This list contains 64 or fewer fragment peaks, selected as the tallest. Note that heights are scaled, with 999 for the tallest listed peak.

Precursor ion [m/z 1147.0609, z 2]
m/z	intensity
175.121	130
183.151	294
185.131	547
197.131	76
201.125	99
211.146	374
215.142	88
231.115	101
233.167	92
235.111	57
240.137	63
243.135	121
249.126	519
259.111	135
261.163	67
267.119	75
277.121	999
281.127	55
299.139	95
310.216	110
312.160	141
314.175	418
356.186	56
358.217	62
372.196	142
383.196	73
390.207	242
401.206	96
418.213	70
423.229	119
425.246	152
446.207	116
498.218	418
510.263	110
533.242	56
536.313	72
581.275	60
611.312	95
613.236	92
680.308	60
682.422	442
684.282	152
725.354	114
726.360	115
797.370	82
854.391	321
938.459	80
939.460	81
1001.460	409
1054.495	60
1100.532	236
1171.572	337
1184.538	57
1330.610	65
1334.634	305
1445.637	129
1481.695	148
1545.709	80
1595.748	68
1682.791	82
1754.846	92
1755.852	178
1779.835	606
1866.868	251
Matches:
  ALEISPSNFYAVFGLADC(+57.02)YR (confidence 0.99)
Bond coverage: 16 of 19
Precursor neutral mass: 2292.107 Da
Order not shown by the fragments: A1-L2, A16-D17, C18-Y19
Matched peaks: 175.121: y_1, 185.131: b_2, 201.125: internal-IS, 215.142: internal-LE-CO, 235.111: internal-YA, 243.135: internal-LE, 281.127: internal-PSN-H2O, 299.139: internal-PSN, 314.175: b_3, 446.207: internal-PSNF, 498.218: y_3, 680.308: internal-PSNFYA, 684.282: y_5, 797.370: y_6, 854.391: y_7, 1001.460: y_8, 1100.532: y_9, 1171.572: y_10, 1334.634: y_11, 1481.695: y_12, 1595.748: y_13, 1682.791: y_14, 1779.835: y_15, 1866.868: y_16

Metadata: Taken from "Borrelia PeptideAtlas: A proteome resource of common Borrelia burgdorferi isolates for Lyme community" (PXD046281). The sample material stems from Borreliella burgdorferi.